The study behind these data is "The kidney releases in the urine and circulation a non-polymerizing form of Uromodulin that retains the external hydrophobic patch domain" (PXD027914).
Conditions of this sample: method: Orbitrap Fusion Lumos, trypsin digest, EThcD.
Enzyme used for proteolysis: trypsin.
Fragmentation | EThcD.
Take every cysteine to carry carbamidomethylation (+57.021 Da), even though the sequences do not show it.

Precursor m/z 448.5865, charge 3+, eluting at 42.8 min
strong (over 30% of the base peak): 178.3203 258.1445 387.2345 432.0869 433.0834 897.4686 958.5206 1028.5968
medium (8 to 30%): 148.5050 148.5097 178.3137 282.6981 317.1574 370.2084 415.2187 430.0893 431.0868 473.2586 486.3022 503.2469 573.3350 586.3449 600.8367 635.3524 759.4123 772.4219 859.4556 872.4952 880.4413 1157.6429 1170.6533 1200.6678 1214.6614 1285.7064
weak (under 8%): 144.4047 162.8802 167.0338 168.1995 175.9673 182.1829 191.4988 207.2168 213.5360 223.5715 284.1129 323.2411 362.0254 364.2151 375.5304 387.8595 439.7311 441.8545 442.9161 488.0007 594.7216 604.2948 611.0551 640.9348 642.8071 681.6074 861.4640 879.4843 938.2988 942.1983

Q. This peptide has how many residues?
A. Peptide length = 11 residues.

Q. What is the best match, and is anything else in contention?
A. {"QIQVSWLREGK": "confident"}

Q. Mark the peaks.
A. 958.5206 (z8+) | 1028.5968 (c8+) | 387.2345 (c3+) | 573.3350 (c5+) | 772.4219 (z6+) | 1157.6429 (c9+) | 486.3022 (c4+) | 859.4556 (z7+) | 759.4123 (c6+) | 1214.6614 (c10+) | 586.3449 (z5+) | 872.4952 (c7+) | 1200.6678 (z10+H+) | 473.2586 (z4+) | 317.1574 (z3+) | 370.2084 (b3+)